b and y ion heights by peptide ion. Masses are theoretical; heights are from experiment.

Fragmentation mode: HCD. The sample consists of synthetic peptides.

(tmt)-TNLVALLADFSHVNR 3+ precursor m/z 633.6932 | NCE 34
{175.119, 4} "y1",
{263.148, 8} "y4++",
{289.162, 8} "y2",
{306.664, 6} "y5++",
{380.198, 9} "y6++",
{388.230, 9} "y3",
{437.712, 8} "y7++",
{445.261, 13} "b2",
{473.230, 14} "y8++",
{525.289, 15} "y4",
{529.773, 13} "y9++",
{558.345, 47} "b3",
{586.315, 4} "y10++",
{612.321, 25} "y5",
{621.833, 2} "y11++",
{657.413, 34} "b4",
{728.450, 100} "b5",
{756.425, 2} "b12++",
{759.390, 31} "y6",
{841.534, 60} "b6",
{874.417, 40} "y7",
{945.454, 61} "y8",
{954.619, 6} "b7",
{1025.656, 2} "b8",
{1058.538, 23} "y9",
{1140.683, 5} "b9",
{1171.622, 6} "y10",
{1242.659, 6} "y11",
{1374.783, 1} "b11"

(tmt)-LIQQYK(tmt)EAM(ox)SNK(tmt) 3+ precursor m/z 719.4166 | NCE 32
{343.254, 100} "b1",
{376.276, 35} "y1",
{456.338, 64} "b2",
{490.319, 38} "y2",
{577.351, 45} "y3",
{584.397, 38} "b3",
{616.892, 48} "b6++",
{641.365, 10} "y7++",
{681.413, 89} "b7++",
{712.456, 30} "b4",
{716.932, 56} "b8++",
{722.897, 16} "y8++",
{724.386, 10} "y4",
{786.926, 12} "y9++",
{790.450, 16} "b9++",
{795.423, 18} "y5",
{850.956, 20} "y10++",
{890.987, 12} "b11++",
{907.498, 37} "y11++",
{924.466, 10} "y6",
{1432.856, 4} "b8",
{1780.967, 10} "b11"

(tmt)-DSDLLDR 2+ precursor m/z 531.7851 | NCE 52
{175.119, 79} "y1",
{290.146, 7} "y2",
{345.197, 14} "b1",
{403.230, 4} "y3",
{432.229, 9} "b2",
{516.314, 19} "y4",
{547.256, 100} "b3",
{631.341, 1} "y5",
{660.340, 8} "b4",
{718.373, 6} "y6"

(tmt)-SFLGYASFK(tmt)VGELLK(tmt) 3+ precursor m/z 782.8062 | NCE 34
{317.202, 44} "b1",
{376.276, 70} "y1",
{464.271, 40} "b2",
{489.360, 35} "y2",
{577.355, 43} "b3",
{602.444, 37} "y3",
{622.921, 21} "y7++",
{634.376, 21} "b4",
{696.455, 21} "y8++",
{730.421, 100} "b9++",
{739.971, 35} "y9++",
{775.490, 39} "y10++",
{779.955, 89} "b10++",
{788.508, 74} "y5",
{797.440, 24} "b5",
{808.466, 23} "b11++",
{857.021, 14} "y11++",
{868.477, 14} "b6",
{872.987, 37} "b12++",
{885.532, 55} "y12++",
{887.576, 34} "y6",
{929.529, 28} "b13++",
{942.074, 27} "y13++",
{955.509, 10} "b7",
{986.071, 21} "b14++",
{1015.608, 20} "y14++",
{1102.577, 4} "b8"

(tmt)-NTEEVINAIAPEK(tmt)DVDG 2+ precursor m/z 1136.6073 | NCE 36
{344.213, 29} "b1",
{445.261, 19} "b2",
{530.280, 3} "y8++",
{574.303, 38} "b3",
{703.346, 100} "b4",
{762.419, 21} "y5",
{802.414, 84} "b5",
{891.462, 3} "y6",
{914.481, 6} "y15++",
{915.498, 45} "b6",
{934.530, 4} "b13++",
{988.515, 97} "y7",
{992.044, 25} "b14++",
{1029.541, 45} "b7",
{1059.552, 52} "y8",
{1099.091, 14} "b16++",
{1100.578, 47} "b8",
{1172.636, 14} "y9",
{1213.663, 27} "b9",
{1243.673, 12} "y10",
{1284.700, 21} "b10",
{1357.716, 13} "y11",
{1470.800, 8} "y12",
{1569.869, 2} "y13",
{1827.954, 2} "y15"

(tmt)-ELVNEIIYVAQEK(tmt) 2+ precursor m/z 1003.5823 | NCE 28
{359.213, 62} "b1",
{376.276, 79} "y1",
{472.297, 63} "b2",
{505.318, 40} "y2",
{571.365, 90} "b3",
{633.377, 48} "y3",
{685.408, 29} "b4",
{704.414, 100} "y4",
{803.482, 47} "y5",
{814.451, 62} "b5",
{927.535, 71} "b6",
{966.546, 81} "y6",
{1040.619, 60} "b7",
{1079.630, 45} "y7",
{1192.714, 22} "y8",
{1203.682, 22} "b8",
{1302.751, 21} "b9",
{1321.756, 5} "y9",
{1373.788, 10} "b10",
{1435.799, 16} "y10",
{1501.846, 3} "b11",
{1534.868, 8} "y11",
{1630.889, 4} "b12",
{1647.952, 4} "y12"

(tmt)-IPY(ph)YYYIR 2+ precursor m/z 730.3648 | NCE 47
{175.119, 93} "y1",
{288.203, 24} "y2",
{343.254, 100} "b1",
{440.307, 8} "b2",
{451.266, 15} "y3",
{614.330, 8} "y4",
{683.337, 16} "b3",
{777.393, 6} "y5",
{846.400, 7} "b4",
{1009.463, 2} "b5",
{1117.475, 8} "y7"

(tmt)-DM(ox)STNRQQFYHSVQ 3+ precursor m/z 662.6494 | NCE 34
{147.076, 100} "y1",
{246.145, 25} "y2",
{333.177, 3} "y3",
{345.197, 18} "b1",
{470.236, 9} "y4",
{475.732, 5} "b6++",
{492.233, 3} "b2",
{539.761, 6} "b7++",
{579.265, 2} "b3",
{603.790, 37} "b8++",
{633.299, 1} "y5",
{677.325, 57} "b9++",
{680.312, 2} "b4",
{704.342, 3} "y11++",
{758.856, 76} "b10++",
{827.386, 9} "b11++",
{870.902, 6} "b12++"

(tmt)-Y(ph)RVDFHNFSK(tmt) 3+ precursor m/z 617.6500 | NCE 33
{315.154, 2} "b2++",
{376.276, 10} "y1",
{422.202, 100} "b4++",
{431.243, 8} "y5++",
{463.308, 19} "y2",
{495.736, 6} "b5++",
{504.777, 14} "y6++",
{562.290, 1} "y7++",
{564.265, 20} "b6++",
{610.376, 17} "y3",
{621.287, 19} "b7++",
{629.301, 1} "b2",
{694.821, 5} "b8++",
{724.419, 18} "y4",
{738.337, 1} "b9++",
{843.396, 9} "b4",
{861.478, 3} "y5",
{990.465, 1} "b5",
{1008.546, 11} "y6"

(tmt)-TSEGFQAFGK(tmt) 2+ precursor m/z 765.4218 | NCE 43
{331.218, 77} "b1",
{376.276, 63} "y1",
{418.250, 49} "b2",
{433.297, 100} "y2",
{547.292, 60} "b3",
{580.366, 65} "y3",
{604.314, 67} "b4",
{651.403, 49} "y4",
{751.382, 47} "b5",
{779.461, 17} "y5",
{879.441, 64} "b6",
{926.530, 7} "y6",
{950.478, 32} "b7",
{983.551, 15} "y7",
{1097.547, 10} "b8",
{1112.594, 4} "y8",
{1154.568, 4} "b9",
{1199.626, 9} "y9"